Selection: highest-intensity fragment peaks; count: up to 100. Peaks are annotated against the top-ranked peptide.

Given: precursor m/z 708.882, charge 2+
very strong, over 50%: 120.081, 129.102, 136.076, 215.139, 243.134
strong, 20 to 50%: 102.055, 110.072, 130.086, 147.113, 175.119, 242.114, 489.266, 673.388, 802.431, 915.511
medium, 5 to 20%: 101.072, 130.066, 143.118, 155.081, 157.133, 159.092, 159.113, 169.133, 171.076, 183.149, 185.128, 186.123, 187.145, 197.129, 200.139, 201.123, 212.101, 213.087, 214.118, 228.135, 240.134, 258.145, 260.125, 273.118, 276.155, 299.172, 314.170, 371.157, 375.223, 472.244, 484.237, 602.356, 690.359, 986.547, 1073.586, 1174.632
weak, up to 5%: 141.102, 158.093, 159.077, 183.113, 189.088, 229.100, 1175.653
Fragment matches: 147.113 y1 +K; 276.155 y2 +E; 375.223 y3 +V; 489.266 y4 +N; 602.356 y5 +L; 673.388 y6 +A; 802.431 y7 +E; 915.511 y8 +L; 986.547 y9 +A; 1073.586 y10 +S; 1174.632 y11 +T; 243.134 b2 +IE; 129.102 y1-H2O; 130.086 y1-NH3; 258.145 y2-H2O; 472.244 y4-NH3; 484.237 b5-H2O; 215.139 a2; 157.133 internal AL-CO; 159.077 internal SA; 171.076 internal TS-H2O; 185.128 internal AL; 186.123 internal NV-CO; 189.088 internal TS; 200.139 internal LN-CO; 214.118 internal NV; 228.135 internal LN; 242.114 internal TSA-H2O; 260.125 internal TSA; 299.172 internal ALN; 314.170 internal ALE; 102.055 immonium E
Top hit: IETSALEALNVEK, probability 99%
Elemental formula: C61H105N15O23; Monoisotopic mass: 1415.7508 Da; Intensity explained: 68%; Neutral mass: 1415.749 Da; Termini: one end was not made by the enzyme

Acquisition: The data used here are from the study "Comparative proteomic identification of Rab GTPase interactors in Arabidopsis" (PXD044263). The biological source of the sample is Arabidopsis thaliana. Recorded for this sample: strain: Col-0; material: roots; treatment: naphthyl acetic acid; dose: 5 µM; time: 3 days after treatment (17 days growth); medium: 0.3x Murashige and Skoog, 1% sucrose, liquid; extract: anti-GFP co-immunoprecipitation of crosslinked microsomes. The peptides result from digestion with trypsin. Mass spectrometer: Q Exactive.